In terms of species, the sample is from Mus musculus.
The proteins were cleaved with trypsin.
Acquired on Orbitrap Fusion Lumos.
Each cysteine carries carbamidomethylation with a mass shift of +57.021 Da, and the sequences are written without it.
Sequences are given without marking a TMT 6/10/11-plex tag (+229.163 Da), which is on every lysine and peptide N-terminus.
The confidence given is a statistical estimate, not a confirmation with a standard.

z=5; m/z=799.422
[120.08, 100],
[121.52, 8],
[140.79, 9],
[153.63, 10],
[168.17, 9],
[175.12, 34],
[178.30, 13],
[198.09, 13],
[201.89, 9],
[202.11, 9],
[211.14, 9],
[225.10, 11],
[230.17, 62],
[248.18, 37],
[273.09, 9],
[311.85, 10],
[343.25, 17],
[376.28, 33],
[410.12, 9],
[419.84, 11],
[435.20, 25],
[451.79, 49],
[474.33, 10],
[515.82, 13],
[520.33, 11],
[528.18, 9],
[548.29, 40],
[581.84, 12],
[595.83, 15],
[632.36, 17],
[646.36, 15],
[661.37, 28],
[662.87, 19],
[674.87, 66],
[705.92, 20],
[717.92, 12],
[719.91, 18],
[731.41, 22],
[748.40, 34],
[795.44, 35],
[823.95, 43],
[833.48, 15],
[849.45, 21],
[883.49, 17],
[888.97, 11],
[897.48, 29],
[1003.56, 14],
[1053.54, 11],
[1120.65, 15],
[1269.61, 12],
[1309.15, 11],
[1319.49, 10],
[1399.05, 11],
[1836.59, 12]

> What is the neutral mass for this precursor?
The m/z less the proton mass (1.00728), all multiplied by 5, is 3992.074 Da.

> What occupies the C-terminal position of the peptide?
It is arginine (R).

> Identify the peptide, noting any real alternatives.
KLSDQCTGLQGFLVFHSFGGGTGSGFTSLLMER (confidence 90%)

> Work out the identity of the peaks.
120.08: imm(F)
175.12: y1
225.10: int. HS
230.17: intact tag
435.20: y3
451.79: b4^2
515.82: b5^2
548.29: y4
595.83: b6^2
646.36: b7^2
661.37: y5
674.87: b8^2
731.41: b9^2
748.40: y6
795.44: b10^2
823.95: b11^2
849.45: y7
888.97: b12-NH3^2
897.48: b12^2
1003.56: b14^2
1053.54: y9